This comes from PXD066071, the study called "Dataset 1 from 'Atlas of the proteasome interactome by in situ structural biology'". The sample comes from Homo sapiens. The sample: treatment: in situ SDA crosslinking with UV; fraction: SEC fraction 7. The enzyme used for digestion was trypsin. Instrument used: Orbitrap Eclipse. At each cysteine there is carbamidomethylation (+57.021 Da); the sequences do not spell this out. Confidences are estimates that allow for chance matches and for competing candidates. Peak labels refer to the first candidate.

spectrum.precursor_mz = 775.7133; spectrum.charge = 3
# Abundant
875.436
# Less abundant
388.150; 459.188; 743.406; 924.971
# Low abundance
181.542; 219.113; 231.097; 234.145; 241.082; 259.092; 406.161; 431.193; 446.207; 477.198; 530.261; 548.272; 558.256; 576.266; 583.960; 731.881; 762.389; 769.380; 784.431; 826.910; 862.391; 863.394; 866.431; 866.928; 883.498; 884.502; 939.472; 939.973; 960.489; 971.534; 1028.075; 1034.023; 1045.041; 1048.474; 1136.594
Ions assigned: y2 +SK (234.145) | y9 (1136.594) | y13²⁺ (762.389) | y14²⁺ +E (826.910) | y15²⁺ +P (875.436) | y16²⁺ +V (924.971) | y17²⁺ +A (960.489) | y18²⁺ +F (1034.023) | b2 +EE (259.092) | b3 +F (406.161) | b4 +A (477.198) | b5 +V (576.266) | y15-H2O²⁺ (866.431) | y15-NH3²⁺ (866.928) | b2-H2O (241.082) | b3-H2O (388.150) | b4-H2O (459.188) | b5-H2O (558.256) | a2 (231.097) | a5 (548.272) | int FA (219.113)
Proposed sequence: EEFAVPENSSVQQFKEEISK
Certainty: 0.90
Elemental formula: C102H157N25O37
Calculated mass: 2324.1172 Da
Mass error: +0.4 ppm
Matched intensity: 78%
Backbone bonds with an ion: 8 of 19
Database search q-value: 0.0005
Protein: Ubiquilin-1 (UBQLN1, Q9UMX0)
Measured neutral mass: 2324.118 Da